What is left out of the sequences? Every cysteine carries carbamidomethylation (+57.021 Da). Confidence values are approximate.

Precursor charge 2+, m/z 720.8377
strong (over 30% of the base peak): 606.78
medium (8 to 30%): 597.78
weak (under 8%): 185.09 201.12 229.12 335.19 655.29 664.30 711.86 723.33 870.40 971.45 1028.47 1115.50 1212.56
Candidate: LDPSGTFCLDSTK
Confidence: secure
Modified residues: only the fixed ones | Elemental formula: C61H97N15O23S | Theoretical neutral mass: 1439.6602 Da | Precursor error: +0.4 ppm | Share of listed intensity explained: 99% | Neutral mass: 1439.661 Da | Order taken from the database: C8-D10, S11-K13
Matched peaks: [(606.78, "y11²⁺"), (597.78, "y11-H2O²⁺"), (664.30, "y12²⁺"), (1212.56, "y11"), (229.12, "b2"), (1028.47, "y9"), (1115.50, "y10"), (201.12, "a2"), (185.09, "PS internal"), (870.40, "y7"), (723.33, "y6"), (335.19, "y3"), (971.45, "y8"), (655.29, "y12-H2O²⁺")]

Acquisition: The sample: run type: standard. For these spectra the fragmentation method was HCD. The sample consists of synthetic peptides.